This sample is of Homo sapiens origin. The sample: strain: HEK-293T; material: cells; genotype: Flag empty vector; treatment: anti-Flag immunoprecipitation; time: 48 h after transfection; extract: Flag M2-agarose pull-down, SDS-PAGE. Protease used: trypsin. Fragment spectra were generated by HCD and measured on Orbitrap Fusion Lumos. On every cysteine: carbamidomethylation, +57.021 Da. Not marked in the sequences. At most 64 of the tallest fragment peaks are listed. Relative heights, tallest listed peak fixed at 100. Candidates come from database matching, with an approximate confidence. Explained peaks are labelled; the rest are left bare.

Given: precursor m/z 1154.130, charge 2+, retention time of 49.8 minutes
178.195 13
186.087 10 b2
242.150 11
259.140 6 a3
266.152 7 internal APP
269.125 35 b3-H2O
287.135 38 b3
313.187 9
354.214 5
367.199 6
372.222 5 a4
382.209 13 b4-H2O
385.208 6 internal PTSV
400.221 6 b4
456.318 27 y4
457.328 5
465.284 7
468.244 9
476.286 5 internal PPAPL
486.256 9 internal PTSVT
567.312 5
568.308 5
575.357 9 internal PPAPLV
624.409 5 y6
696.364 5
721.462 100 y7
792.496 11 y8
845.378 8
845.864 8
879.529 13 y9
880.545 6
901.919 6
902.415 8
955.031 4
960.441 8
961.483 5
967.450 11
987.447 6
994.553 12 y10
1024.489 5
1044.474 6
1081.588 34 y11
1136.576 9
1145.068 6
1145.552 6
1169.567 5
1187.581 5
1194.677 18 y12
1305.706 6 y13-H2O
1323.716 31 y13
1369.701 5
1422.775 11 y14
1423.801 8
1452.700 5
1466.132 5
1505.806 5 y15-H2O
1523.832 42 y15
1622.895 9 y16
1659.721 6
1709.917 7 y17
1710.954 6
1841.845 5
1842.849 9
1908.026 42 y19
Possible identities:
- ANTLPTSVTVEISDSAPPAPLVK (confidence 99%)
Modifications: none
Elemental formula: C102H171N25O35
Monoisotopic mass: 2306.2369 Da
Intensity explained: 69%
Cleavages seen: 16 of 22
Protein match: Capping protein-inhibiting regulator of actin dynamics (CRACD, Q6ZU35)
Position in protein: 1172-1194
Residues whose order the peaks leave open: A1-N2, P5-T6, P18-A19, P20-K23